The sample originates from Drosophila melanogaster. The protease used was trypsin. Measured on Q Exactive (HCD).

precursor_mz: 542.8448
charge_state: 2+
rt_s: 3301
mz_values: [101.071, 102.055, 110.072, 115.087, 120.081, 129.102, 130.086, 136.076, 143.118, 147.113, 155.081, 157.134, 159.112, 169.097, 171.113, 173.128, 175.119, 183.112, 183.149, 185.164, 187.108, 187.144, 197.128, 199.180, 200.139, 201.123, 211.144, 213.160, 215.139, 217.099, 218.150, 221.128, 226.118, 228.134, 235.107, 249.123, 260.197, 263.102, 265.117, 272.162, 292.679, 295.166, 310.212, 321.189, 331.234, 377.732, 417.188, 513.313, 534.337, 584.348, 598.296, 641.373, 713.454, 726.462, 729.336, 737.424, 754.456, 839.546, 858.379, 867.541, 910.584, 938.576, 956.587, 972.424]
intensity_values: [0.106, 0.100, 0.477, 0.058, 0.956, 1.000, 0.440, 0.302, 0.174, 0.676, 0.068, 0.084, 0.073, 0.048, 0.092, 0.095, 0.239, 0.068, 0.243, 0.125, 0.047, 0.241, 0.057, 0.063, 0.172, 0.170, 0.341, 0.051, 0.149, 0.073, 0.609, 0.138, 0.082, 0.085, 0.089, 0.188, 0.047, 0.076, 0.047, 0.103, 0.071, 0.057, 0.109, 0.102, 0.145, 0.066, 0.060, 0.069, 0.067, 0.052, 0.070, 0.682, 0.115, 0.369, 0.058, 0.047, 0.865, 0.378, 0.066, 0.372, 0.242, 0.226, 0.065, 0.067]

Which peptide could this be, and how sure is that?
RGVSIAGLLAK (almost certain, 99%)

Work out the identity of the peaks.
147.113: y1 +K, 218.150: y2 +A, 331.234: y3 +L, 513.313: b5, 584.348: b6 +A, 292.679: b6^2+, 641.373: b7 +G, 321.189: b7^2+, 754.456: b8 +L, 377.732: b8^2+, 867.541: b9 +L, 938.576: b10 +A, 129.102: y1-H2O, 130.086: y1-NH3, 200.139: y2-H2O, 201.123: y2-NH3, 737.424: b8-NH3, 726.462: a8, 839.546: a9, 910.584: a10, 534.337: precursor-NH3^2+, 272.162: int. SIA

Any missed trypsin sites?
Number missed: 1, directly after R1.